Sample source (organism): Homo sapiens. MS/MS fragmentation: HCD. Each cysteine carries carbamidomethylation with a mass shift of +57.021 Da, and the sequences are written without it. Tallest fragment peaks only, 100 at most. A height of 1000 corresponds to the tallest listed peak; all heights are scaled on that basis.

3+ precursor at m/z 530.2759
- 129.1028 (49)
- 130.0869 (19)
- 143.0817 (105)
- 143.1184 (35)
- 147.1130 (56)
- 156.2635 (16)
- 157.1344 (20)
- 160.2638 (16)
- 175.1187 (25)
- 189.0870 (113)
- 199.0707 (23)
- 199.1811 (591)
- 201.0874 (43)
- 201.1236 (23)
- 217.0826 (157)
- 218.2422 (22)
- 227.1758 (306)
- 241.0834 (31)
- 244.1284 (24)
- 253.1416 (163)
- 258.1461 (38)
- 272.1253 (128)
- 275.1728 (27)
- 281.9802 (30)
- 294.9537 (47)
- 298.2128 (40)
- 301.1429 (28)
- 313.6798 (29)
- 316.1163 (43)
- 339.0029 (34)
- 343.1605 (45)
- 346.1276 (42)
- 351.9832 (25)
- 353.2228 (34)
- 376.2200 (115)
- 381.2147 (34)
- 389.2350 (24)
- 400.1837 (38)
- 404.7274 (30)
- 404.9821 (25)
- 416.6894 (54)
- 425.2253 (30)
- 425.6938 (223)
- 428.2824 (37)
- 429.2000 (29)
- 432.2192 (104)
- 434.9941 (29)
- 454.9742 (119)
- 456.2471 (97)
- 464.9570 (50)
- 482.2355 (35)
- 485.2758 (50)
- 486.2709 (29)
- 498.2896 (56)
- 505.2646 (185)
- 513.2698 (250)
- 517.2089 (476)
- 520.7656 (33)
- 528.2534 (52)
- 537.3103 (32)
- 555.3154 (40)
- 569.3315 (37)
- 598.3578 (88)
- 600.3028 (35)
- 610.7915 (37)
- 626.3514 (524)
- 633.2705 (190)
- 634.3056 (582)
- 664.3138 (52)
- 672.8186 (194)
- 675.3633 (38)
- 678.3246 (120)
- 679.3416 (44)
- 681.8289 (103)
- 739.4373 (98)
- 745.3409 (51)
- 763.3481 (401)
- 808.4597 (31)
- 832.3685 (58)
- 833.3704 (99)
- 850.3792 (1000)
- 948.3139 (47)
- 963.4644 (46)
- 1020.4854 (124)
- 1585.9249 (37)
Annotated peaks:
- y1-H2O, 129.1028
- y1-NH3, 130.0869
- int AA, 143.0817
- y1, 147.1130
- int SE-CO, 189.0870
- int SE-H2O, 199.0707
- a2, 199.1811
- int AE, 201.0874
- int LS, 201.1236
- int SE, 217.0826
- b2, 227.1758
- y4-H2O++, 244.1284
- y2-NH3, 258.1461
- int AAE, 272.1253
- y2, 275.1728
- b3, 298.2128
- int AAEA, 343.1605
- int SEE, 346.1276
- y3, 376.2200
- y7-H2O++, 416.6894
- y7++, 425.6938
- y8++, 482.2355
- b5, 498.2896
- y4, 505.2646
- b6, 569.3315
- a7, 598.3578
- y11++, 610.7915
- b7, 626.3514
- y5, 634.3056
- y13-H2O++, 672.8186
- y13++, 681.8289
- b8, 739.4373
- y6-H2O, 745.3409
- y6, 763.3481
- b9-H2O, 808.4597
- y7-H2O, 832.3685
- y7, 850.3792
- y8, 963.4644
- y9, 1020.4854
Suggested sequence: LIAAEAGLSEEETQK
Match probability: 99%
Modified residues: none
Matched intensity: 67%
Bond coverage: 13 of 14
Neutral mass: 1587.806 Da